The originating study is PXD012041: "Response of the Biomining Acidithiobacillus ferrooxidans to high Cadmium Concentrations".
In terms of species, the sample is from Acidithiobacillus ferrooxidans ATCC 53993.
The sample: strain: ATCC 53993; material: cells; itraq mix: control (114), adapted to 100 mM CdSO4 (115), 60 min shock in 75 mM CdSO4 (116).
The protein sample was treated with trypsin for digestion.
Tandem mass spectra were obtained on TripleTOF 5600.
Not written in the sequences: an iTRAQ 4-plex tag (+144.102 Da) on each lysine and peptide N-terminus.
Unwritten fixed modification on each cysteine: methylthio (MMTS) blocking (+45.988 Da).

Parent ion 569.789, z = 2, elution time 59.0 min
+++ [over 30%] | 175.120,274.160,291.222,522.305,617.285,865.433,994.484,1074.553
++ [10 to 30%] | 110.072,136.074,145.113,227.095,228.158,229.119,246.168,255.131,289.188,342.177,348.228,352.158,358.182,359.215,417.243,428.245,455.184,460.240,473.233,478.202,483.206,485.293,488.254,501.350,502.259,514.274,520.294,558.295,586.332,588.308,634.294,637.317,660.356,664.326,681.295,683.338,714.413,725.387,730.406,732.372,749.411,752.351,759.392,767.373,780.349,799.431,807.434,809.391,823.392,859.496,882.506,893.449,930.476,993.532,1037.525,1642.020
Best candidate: EVEDYLAR
Probability: 99%
Calculated monoisotopic mass: 1137.5788 Da
Intensity explained: 24%
Cleavages seen: 6 of 7
Observed mass: 1137.563 Da
Peak annotations:
175.120  y1
522.305  y4
637.317  y5
865.433  y7
502.259  b3
617.285  b4
780.349  b5
893.449  b6
752.351  a5
136.074  Y immonium